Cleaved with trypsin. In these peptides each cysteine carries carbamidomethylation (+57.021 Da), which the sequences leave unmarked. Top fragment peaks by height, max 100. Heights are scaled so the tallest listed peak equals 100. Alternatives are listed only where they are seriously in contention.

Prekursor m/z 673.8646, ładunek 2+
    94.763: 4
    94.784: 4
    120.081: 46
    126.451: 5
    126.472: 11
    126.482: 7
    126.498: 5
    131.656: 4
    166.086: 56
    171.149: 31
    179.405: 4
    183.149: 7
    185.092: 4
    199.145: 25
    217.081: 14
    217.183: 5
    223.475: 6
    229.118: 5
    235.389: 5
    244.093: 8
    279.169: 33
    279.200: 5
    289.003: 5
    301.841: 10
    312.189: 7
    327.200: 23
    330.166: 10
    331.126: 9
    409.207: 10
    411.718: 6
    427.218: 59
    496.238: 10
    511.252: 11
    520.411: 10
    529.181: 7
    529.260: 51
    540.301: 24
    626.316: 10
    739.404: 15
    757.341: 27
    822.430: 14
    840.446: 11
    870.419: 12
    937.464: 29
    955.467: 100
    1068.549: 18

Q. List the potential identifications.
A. VVQDSPLTDLIF 0.99

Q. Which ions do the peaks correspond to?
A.
120.081,imm F
166.086,y1
171.149,a2
185.092,internal SP
199.145,b2
217.081,internal TD
229.118,internal DL
244.093,internal QD
279.169,y2
312.189,internal PLT
327.200,b3
330.166,internal LTD
331.126,internal QDS
427.218,internal PLTD
511.252,b5-H2O
529.260,b5
540.301,internal PLTDL
626.316,b6
739.404,b7
822.430,b8-H2O
840.446,b8
937.464,b9-H2O
955.467,b9
1068.549,b10

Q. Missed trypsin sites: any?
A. No missed sites.

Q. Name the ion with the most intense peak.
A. The ion b9 accounts for m/z 955.467: the first 9 residues (VVQDSPLTD), charge 1+.

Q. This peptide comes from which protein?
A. Fumarylacetoacetase-like C-terminal domain-containing protein (SMACR_01852, A0A8S9A0D3), residues 216 to 227.